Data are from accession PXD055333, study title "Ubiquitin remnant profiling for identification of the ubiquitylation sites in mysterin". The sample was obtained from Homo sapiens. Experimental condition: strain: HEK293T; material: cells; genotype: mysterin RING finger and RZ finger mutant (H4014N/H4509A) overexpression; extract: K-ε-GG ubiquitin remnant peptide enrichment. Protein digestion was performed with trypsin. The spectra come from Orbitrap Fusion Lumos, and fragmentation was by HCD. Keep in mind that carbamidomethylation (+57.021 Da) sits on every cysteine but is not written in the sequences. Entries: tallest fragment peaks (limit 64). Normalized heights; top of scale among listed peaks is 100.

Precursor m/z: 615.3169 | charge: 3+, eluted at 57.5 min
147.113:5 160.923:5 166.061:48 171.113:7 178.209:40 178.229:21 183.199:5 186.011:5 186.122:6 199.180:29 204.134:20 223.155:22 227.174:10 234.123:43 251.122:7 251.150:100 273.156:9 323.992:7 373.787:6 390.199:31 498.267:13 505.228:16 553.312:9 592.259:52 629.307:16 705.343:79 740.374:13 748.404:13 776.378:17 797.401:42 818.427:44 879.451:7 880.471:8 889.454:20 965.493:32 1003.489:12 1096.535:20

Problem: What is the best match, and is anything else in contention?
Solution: IHPTGK(+114.04)MFILSDGEGK
Est. probability: 99%

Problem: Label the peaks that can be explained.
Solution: b(2) = 251.150, y(7) = 705.343, y(6) = 592.259, y(8) = 818.427, y(14)^2 = 797.401, y(9) = 965.493, y(4) = 390.199, int. IL-CO = 199.180, a(2) = 223.155, y(2) = 204.134, y(10) = 1096.535, int. PTGK(+114.04)MF = 776.378, int. PTGK(+114.04)M = 629.307, y(5) = 505.228, b(6) = 748.404, int. PTGK(+114.04) = 498.267, int. IL = 227.174, b(7) = 879.451, y(2)-H2O = 186.122, y(1) = 147.113

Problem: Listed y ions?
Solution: y1, y2, y4, y5, y6, y7, y8, y9, y10 and y14.

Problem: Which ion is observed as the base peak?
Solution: That peak, m/z 251.150, is b(2): the first 2 residues (IH), charge 1+.